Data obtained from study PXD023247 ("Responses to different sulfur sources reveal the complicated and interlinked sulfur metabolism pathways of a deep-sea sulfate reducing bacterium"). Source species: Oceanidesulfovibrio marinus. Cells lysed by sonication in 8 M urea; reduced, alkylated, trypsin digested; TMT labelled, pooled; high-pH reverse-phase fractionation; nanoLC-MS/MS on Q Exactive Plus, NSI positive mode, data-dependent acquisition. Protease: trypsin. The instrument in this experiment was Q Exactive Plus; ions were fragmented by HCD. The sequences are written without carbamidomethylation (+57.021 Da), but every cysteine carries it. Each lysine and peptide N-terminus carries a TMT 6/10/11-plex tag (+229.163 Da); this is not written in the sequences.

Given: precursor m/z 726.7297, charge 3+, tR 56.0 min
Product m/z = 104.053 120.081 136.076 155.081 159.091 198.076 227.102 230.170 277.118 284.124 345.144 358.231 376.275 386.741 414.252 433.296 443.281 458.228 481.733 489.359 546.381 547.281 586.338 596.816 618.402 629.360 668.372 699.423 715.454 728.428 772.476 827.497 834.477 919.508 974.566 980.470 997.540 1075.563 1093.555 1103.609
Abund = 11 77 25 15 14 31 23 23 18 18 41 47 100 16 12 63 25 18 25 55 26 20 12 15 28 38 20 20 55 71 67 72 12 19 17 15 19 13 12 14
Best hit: NVWVVFEN(deam)GMGPELK (confidence 0.95)
PTMs: deamidation on N8
Elemental formula: C95[13C]8H158N20[15N]2O27S
Theoretical neutral mass: 2177.1597 Da
Precursor mass error: +3.5 ppm
Intensity explained: 67%
Bond coverage: 11 of 14
Precursor neutral mass: 2177.167 Da
Order not shown by the fragments: N1-V2, N8-M10
Assignments: imm M 104.053 | imm F 120.081 | internal GP 155.081 | imm W 159.091 | internal PE 227.102 | cleaved tag 230.170 | internal FE 277.118 | internal GPE 284.124 | y4^2 358.231 | y1 376.275 | y5^2 386.741 | b2 443.281 | y2 489.359 | y3 618.402 | b3 629.360 | y4 715.454 | b4 728.428 | y5 772.476 | b5 827.497 | b6 974.566 | y8 1075.563 | b7 1103.609